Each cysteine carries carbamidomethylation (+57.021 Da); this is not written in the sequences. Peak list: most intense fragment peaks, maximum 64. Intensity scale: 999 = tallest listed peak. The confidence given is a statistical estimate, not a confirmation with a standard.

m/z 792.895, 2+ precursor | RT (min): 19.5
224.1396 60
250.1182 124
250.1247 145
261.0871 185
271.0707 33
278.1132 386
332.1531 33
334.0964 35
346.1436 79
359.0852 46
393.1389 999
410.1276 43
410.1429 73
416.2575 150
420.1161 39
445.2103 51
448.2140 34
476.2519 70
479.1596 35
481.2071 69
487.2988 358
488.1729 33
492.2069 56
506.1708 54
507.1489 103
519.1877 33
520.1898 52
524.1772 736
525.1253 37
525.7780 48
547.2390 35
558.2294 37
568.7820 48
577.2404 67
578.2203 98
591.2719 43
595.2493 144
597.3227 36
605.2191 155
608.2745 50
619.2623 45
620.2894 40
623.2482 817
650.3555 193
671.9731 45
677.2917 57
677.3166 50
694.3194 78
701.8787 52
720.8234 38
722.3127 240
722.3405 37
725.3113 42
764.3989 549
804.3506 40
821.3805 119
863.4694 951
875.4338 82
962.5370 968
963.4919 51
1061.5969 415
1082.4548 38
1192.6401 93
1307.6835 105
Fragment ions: [(416.26, "y3"), (487.30, "y4"), (650.36, "y5"), (764.40, "y6"), (863.47, "y7"), (962.54, "y8"), (1061.60, "y9"), (1192.64, "y10"), (1307.68, "y11"), (278.11, "b2"), (393.14, "b3"), (524.18, "b4"), (623.25, "b5"), (722.31, "b6"), (821.38, "b7"), (261.09, "b2-17"), (506.17, "b4-18"), (507.15, "b4-17"), (804.35, "b7-17"), (250.12, "a2"), (595.25, "a5"), (694.32, "a6"), (346.14, "DMV internal"), (445.21, "DMVV internal"), (448.21, "VNYA internal")]
Best hit: NYDMVVVNYAQLR
Match confidence: 99%
Intensity explained: 79%
Cleavages seen: 9 of 12
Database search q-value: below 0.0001
Protein's organism: Akkermansia muciniphila
Order not fixed by the main ion series: N1-Y2, Q11-R13

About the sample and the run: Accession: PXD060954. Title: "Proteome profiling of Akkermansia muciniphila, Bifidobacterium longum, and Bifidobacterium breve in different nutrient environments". The sample was taken from Akkermansia muciniphila ATCC BAA-835. Experimental condition: strain: ATCC BAA-835; treatment: monoculture; medium: BHI base medium; material: cell pellet; time: 24 h. Cleavage enzyme: trypsin. Tandem mass spectra were obtained on timsTOF Pro.